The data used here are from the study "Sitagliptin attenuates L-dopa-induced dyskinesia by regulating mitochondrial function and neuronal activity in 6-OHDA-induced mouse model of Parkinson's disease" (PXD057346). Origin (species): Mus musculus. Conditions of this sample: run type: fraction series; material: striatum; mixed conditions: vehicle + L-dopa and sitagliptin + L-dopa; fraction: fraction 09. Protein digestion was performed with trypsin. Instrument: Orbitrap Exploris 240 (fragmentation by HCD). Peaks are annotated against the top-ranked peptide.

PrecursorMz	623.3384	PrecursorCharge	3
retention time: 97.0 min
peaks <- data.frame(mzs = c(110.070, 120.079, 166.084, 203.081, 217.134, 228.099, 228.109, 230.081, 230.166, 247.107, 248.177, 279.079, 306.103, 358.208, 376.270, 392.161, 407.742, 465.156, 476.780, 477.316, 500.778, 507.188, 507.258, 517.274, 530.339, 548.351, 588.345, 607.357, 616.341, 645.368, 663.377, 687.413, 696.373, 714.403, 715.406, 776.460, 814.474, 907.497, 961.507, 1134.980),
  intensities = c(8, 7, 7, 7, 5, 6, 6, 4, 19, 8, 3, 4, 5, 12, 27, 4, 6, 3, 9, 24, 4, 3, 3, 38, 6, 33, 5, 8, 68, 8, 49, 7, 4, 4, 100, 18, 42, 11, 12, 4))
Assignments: y1 (376.270), y2 (477.316), y3 (548.351), y4 (663.377), y5 (776.460), y6 (907.497), b3 (517.274), b4 (616.341), b5 (715.406), b6 (814.474), b7 (961.507), y3-H2O (530.339), y4-H2O (645.368), a4 (588.345), a5 (687.413), int(VM[+15.9949]) (247.107), int(M[+15.9949]M) (279.079), int(M[+15.9949]ML) (392.161), int(M[+15.9949]MLD) (507.188), cleaved tag (230.166)
Top candidate: [+229.1629]-TADVVVM[+15.9949]MLDATK[+229.1629]
ID confidence: 0.99
Could also be: none in contention
Backbone bonds with an ion: 10 of 12
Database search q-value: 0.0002
Observed mass: 1866.993 Da